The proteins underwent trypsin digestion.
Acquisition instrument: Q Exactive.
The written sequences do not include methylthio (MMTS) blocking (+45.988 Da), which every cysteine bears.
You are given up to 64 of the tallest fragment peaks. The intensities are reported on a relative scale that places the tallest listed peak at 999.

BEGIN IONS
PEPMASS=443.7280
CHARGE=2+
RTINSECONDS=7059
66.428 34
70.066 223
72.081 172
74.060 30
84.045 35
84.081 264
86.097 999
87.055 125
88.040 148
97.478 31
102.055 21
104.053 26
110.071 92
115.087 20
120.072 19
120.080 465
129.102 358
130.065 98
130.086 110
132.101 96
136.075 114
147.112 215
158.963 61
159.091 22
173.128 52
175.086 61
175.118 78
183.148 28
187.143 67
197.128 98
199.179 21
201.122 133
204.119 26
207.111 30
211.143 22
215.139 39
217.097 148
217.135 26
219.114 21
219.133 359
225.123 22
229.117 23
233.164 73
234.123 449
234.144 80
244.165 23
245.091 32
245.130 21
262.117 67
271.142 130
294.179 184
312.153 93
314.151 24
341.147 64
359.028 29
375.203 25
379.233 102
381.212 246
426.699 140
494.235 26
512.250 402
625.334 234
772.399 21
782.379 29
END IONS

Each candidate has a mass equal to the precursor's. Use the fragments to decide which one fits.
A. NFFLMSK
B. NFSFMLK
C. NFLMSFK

Choice C, NFLMSFK.

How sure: high, 99%
Fragment annotation: imm K-NH3 = 84.08; imm L/I = 86.10; a1 = 87.06; imm M = 104.05; imm F = 120.08; y1-H2O = 129.10; y1-NH3 = 130.09; y1 = 147.11; int. LM-CO = 217.14; a2 = 234.12; b2-NH3 = 245.09; int. LM = 245.13; b2 = 262.12; y2 = 294.18; b3 = 375.20; y3 = 381.21; y4 = 512.25; y5 = 625.33; y6 = 772.40